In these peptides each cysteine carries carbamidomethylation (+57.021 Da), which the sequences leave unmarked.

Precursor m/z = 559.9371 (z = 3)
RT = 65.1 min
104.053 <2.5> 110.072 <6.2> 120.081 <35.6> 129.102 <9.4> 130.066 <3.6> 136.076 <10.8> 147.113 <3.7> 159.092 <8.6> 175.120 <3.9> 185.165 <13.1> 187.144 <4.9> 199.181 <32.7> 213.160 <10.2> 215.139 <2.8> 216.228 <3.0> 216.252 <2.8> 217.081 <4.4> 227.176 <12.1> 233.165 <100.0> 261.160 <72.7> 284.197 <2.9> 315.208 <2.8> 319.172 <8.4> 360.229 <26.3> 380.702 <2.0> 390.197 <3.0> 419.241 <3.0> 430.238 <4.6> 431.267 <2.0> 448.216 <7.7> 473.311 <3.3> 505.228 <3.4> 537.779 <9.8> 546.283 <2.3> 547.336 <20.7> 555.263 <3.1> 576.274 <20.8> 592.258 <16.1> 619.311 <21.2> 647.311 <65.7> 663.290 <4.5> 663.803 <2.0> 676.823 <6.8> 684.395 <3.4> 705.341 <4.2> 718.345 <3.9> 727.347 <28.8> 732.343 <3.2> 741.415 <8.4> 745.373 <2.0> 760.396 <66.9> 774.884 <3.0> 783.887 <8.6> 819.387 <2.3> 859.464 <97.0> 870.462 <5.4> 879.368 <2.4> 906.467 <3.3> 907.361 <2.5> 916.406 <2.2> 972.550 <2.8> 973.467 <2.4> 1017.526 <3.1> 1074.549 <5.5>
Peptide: KLGEMWNNLSDNEK 0.90
Modified residues: none; Calculated monoisotopic mass: 1676.7828 Da; Precursor error: +4.0 ppm; Share of listed intensity explained: 7%; Bond coverage: 7 of 13; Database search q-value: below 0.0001; Protein: High mobility group protein B3 (Hmgb3, O54879); Residues: 126-139
Assigned peaks: {"104.05": "imm. M", "129.10": "y1-18", "130.07": "y2-17^2+", "147.11": "y1", "159.09": "imm. W", "390.20": "y3", "505.23": "y4", "592.26": "y5", "705.34": "y6", "745.37": "b6", "819.39": "y7", "916.41": "y8-17", "973.47": "b8"}
Looks chimeric with: FIVLAQEGSR [z=2] - y1 175.12, b2 261.16, y3 319.17, b3 360.23, y4 448.22, b4 473.31, y5 576.27, y6 647.31, y7 760.40, y8 859.46, y9 972.55

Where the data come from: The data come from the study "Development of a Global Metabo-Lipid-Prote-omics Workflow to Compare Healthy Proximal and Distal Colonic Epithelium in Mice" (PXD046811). This one is from Mus musculus. The sample: genotype: wild type; health: healthy. Protein cleavage by trypsin. Recorded with HCD fragmentation (instrument: Q Exactive HF-X).